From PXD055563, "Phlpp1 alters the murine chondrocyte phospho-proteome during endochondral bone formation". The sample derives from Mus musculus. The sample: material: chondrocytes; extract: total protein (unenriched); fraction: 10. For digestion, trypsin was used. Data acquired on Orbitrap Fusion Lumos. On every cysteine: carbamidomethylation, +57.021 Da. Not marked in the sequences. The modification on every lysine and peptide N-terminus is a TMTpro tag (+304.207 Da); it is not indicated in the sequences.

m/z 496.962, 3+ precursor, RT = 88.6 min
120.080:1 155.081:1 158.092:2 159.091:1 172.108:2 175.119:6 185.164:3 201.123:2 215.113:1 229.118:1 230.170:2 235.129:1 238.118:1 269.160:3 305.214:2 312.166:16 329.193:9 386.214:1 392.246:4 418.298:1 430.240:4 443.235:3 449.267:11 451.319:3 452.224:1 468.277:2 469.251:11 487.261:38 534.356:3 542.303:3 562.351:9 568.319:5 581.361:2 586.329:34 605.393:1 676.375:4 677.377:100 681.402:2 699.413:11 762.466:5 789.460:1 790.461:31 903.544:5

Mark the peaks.
155.08 → int(PG)
158.09 → y1-NH3
175.12 → y1
201.12 → int(ID-CO)
215.11 → y2-NH3
229.12 → int(ID)
235.13 → y5-H2O++
305.21 → cleaved tag
312.17 → y3-NH3
329.19 → y3
392.25 → b1
430.24 → y4
449.27 → b2
469.25 → y5-H2O
487.26 → y5
534.36 → a3
562.35 → b3
568.32 → y6-H2O
586.33 → y6
677.38 → b4
681.40 → y7-H2O
699.41 → y7
762.47 → a5
790.46 → b5
903.54 → b6

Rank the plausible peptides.
SGIDILVGTPGR (confidence 99%)

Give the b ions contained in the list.
b1, b2, b3, b4, b5 and b6.

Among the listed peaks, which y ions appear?
y1, y3, y4, y5, y6 and y7.

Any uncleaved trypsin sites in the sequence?
Zero.

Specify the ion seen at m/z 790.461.
The signal at m/z 790.461 corresponds to b5, namely the first 5 residues (SGIDI), charge 1+.